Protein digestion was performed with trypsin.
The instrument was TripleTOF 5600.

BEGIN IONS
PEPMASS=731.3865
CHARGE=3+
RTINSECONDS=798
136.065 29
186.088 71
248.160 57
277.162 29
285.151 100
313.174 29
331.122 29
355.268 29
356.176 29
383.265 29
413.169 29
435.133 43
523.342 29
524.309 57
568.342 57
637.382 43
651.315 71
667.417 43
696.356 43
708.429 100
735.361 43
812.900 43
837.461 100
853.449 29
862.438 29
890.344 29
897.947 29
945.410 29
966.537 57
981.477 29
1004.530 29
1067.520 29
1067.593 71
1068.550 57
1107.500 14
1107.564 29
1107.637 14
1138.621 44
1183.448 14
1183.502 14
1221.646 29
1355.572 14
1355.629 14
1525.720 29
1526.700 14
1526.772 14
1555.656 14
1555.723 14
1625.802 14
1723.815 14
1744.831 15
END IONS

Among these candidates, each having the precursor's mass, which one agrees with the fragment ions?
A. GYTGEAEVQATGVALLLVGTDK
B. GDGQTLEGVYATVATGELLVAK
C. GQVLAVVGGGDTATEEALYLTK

Chosen: C (GQVLAVVGGGDTATEEALYLTK).

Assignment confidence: high
Peak assignments:
  186.088 b2
  248.160 y2
  285.151 b3
  331.122 internal GGDT
  383.265 internal VLAV
  524.309 y4
  568.342 b6
  637.382 y5
  667.417 b7
  708.429 y6
  812.900 y16++
  837.461 y7
  853.449 y17-H2O++
  862.438 y17++
  897.947 y18++
  1107.564 b13-H2O
  1138.621 y10
  1221.646 y11-H2O
  1525.720 y15